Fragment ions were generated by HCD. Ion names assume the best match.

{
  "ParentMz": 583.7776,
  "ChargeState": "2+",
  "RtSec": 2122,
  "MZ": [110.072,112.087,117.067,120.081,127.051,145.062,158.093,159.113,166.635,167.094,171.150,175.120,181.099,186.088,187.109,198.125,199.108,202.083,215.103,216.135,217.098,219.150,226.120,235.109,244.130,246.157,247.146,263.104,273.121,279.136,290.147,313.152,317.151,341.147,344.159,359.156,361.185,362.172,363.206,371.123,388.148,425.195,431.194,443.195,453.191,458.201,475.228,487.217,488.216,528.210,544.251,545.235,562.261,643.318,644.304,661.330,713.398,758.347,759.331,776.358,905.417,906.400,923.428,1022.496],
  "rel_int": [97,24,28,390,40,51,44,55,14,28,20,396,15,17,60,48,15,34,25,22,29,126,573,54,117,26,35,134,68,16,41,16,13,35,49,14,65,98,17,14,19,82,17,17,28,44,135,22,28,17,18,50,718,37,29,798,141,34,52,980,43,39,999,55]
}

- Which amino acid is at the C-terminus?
  Arginine [R].

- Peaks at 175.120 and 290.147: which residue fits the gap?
  They sit 115.027 apart, and that matches aspartate (D) (residue mass 115.027).

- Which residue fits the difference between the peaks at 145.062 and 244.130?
  Here the gap is 99.068, a match for valine (V) with its residue mass of 99.068.

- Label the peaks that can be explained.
  y1 (175.120) | y2 (290.147) | y3 (361.185) | y4 (475.228) | y5 (562.261) | y6 (661.330) | y7 (776.358) | y8 (923.428) | y9 (1022.496) | b2 (145.062) | b3 (244.130) | y1-17 (158.093) | y2-17 (273.121) | y3-17 (344.159) | y4-17 (458.201) | y5-18 (544.251) | y5-17 (545.235) | y6-18 (643.318) | y6-17 (644.304) | y7-18 (758.347) | y7-17 (759.331) | y8-18 (905.417) | y8-17 (906.400) | b2-18 (127.051) | b3-18 (226.120) | b5-18 (488.216) | a2 (117.067) | a3 (216.135) | SV-28 internal (159.113) | NA internal (186.088) | SV internal (187.109) | SN internal (202.083) | DV internal (215.103) | VF-28 internal (219.150) | FD-28 internal (235.109) | VF internal (247.146) | FD internal (263.104) | VFD internal (362.172) | SNAD internal (388.148) | Imm-R-17 (112.087) | Imm-F (120.081)

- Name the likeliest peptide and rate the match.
  1. GSVFDVSNADR [0.99]

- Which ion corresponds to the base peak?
  m/z 923.428: y8, the last 8 residues (FDVSNADR), charge 1+.